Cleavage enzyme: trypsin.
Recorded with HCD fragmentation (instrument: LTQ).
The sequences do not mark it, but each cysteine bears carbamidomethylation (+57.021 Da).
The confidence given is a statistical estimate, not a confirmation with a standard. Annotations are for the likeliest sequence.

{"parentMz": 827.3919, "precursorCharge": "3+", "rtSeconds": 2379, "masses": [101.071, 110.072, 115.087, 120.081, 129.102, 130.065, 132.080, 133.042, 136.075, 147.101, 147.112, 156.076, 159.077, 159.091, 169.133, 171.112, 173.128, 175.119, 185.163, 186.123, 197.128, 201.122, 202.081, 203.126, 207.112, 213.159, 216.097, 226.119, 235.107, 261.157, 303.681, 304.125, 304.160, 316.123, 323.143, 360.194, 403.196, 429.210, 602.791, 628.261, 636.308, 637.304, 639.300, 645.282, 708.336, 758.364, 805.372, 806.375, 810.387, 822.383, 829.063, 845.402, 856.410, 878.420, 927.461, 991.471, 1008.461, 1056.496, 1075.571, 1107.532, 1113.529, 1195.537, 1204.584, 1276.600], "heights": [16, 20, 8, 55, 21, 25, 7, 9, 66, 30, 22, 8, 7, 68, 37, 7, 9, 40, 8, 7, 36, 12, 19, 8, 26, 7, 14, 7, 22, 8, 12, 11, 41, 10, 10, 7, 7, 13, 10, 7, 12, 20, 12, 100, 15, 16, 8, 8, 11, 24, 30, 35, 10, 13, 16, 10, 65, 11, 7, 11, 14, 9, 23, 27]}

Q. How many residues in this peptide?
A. 22 amino acid residues.

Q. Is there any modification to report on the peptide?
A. The answer is no.

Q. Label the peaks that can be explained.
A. 110.072: imm H, 120.081: imm F, 136.075: imm Y, 169.133: PV-28 internal, 173.128: SI-28 internal, 175.119: y1, 197.128: PV internal, 201.122: SI internal, 207.112: a2, 235.107: b2, 304.125: b3-18, 304.160: y2, 323.143: y5^2, 403.196: b4-18, 602.791: y10^2, 628.261: y5-17, 645.282: y5, 758.364: y6, 845.402: y7, 1008.461: y8, 1056.496: b10, 1107.532: y9, 1113.529: b11, 1204.584: y10, 1276.600: b12

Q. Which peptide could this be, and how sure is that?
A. FSSVVENHGVGYPVYSIPEDER (prob. 99%)

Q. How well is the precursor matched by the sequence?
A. A theoretical m/z of 827.3958 puts the error at -4.7 ppm.

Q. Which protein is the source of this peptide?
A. Transducin family protein / WD-40 repeat family protein (At2g46560, F4IJ68), residues 1795 to 1816; it is shared, with other genes numbering 5.

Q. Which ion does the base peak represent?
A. The peak at m/z 645.282 is y5: the last 5 residues (PEDER), charge 1+.

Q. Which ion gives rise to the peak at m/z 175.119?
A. The ion at m/z 175.119 is y1, corresponding to the last residue (R), charge 1+.